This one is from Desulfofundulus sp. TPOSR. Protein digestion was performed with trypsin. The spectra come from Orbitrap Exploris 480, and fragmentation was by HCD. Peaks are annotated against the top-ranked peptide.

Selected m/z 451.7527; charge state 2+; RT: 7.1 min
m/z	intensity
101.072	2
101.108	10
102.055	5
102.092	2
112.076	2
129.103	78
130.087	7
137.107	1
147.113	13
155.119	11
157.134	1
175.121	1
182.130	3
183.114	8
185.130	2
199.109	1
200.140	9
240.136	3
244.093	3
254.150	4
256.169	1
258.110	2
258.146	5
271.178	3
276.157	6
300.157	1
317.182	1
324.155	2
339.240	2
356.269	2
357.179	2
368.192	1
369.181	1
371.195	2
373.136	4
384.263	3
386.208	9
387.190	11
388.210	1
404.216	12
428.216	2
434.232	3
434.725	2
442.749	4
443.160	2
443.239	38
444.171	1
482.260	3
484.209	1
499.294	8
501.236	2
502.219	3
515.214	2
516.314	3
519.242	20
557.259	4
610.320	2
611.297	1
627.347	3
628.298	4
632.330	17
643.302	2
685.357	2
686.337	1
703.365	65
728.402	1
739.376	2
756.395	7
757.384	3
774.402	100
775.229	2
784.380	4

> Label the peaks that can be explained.
147.11  y1
276.16  y2
404.22  y3
519.24  y4
632.33  y5
703.37  y6
774.40  y7
200.14  b2
271.18  b3
384.26  b4
499.29  b5
627.35  b6
756.40  b7
129.10  y1-H2O
130.09  y1-NH3
258.15  y2-H2O
386.21  y3-H2O
387.19  y3-NH3
501.24  y4-H2O
502.22  y4-NH3
685.36  y6-H2O
686.34  y6-NH3
757.38  y7-NH3
182.13  b2-H2O
183.11  b2-NH3
254.15  b3-NH3
482.26  b5-NH3
610.32  b6-NH3
101.11  a1
356.27  a4
728.40  a7
442.75  precursor-H2O(2+)
443.24  precursor-NH3(2+)
157.13  internal-AI-CO
185.13  internal-AI
244.09  internal-DQ
258.11  internal-QE
300.16  internal-AID
357.18  internal-IDQ
371.20  internal-AAID
373.14  internal-DQE
428.22  internal-AIDQ
101.07  Q immonium
102.06  E immonium

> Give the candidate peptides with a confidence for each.
KAAIDQEK (0.99)

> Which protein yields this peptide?
Ferredoxin (SAMN02745219_02238, A0A1M6I7X9, Desulfofundulus thermosubterraneus), residues 218 to 225.

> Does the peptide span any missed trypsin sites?
1; cleavage was missed after K1.

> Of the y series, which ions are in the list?
y1, y2, y3, y4, y5, y6 and y7.

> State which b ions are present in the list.
b2, b3, b4, b5, b6 and b7.